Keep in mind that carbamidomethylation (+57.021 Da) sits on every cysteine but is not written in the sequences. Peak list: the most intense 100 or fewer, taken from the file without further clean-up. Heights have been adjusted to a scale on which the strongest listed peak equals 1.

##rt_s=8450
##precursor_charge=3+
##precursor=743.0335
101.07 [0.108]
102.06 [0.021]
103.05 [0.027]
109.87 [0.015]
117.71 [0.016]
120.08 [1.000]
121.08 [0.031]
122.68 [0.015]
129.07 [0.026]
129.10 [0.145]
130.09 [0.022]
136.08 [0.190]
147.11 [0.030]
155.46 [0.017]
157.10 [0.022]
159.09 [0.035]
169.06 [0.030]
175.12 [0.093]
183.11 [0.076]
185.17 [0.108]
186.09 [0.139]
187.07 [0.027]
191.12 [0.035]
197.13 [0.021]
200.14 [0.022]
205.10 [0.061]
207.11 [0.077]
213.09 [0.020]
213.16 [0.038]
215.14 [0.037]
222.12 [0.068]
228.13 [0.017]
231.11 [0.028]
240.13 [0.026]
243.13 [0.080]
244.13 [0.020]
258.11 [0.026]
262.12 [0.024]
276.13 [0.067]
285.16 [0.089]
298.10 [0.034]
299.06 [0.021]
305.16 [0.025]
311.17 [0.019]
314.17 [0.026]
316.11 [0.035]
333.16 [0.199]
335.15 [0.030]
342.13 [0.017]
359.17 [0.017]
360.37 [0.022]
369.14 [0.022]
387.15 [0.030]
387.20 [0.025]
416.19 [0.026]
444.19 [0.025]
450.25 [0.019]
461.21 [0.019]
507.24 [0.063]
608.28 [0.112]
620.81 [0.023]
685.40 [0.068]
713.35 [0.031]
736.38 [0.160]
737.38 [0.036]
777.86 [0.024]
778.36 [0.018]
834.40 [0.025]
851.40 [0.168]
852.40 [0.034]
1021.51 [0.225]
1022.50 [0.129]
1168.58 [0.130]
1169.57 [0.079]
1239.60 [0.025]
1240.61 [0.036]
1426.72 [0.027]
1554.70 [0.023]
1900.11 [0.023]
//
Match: GAFGQVIEADAFGIDKTATCR 99%
Mods: only the fixed ones
Monoisotopic mass: 2226.0739 Da
Precursor error: +2.1 ppm
Species: Homo sapiens
Precursor neutral mass: 2226.079 Da
Order taken from the database: G1-A2, A9-D10, G13-I14, A18-T19
Labelled peaks: [(101.07, "a_2+"), (102.06, "immonium E"), (120.08, "immonium F"), (121.08, "immonium F isotope"), (129.07, "b_2+"), (175.12, "y_1+"), (185.17, "internal VI-CO"), (186.09, "internal GQ"), (187.07, "internal AD"), (200.14, "internal QV-CO"), (205.10, "internal FG"), (213.16, "internal VI"), (215.14, "internal IE-CO"), (228.13, "internal QV"), (243.13, "internal IE"), (258.11, "internal ADA"), (276.13, "b_3+"), (285.16, "internal GQV"), (298.10, "internal EAD-H2O"), (305.16, "a_4+"), (314.17, "internal IEA"), (316.11, "internal EAD"), (333.16, "b_4+"), (335.15, "y_2+"), (444.19, "b_5-NH3+"), (461.21, "b_5+"), (507.24, "y_4+"), (608.28, "y_5+"), (713.35, "y_13++"), (736.38, "y_6+"), (737.38, "y_6+ isotope"), (777.86, "y_14++"), (778.36, "y_14++ isotope"), (834.40, "y_15++"), (851.40, "y_7+"), (852.40, "y_7+ isotope"), (1021.51, "y_9+"), (1168.58, "y_10+"), (1239.60, "y_11+"), (1240.61, "y_11+ isotope")]

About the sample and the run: The sample material stems from Homo sapiens. The sample: strain: HUVEC (primary human umbilical vein endothelial cells); material: endothelial cells; treatment: interleukin 1-beta; extract: cytoplasmic fraction; method: Q Exactive, data-dependent acquisition, label-free. Digest: trypsin. Fragmentation method: HCD.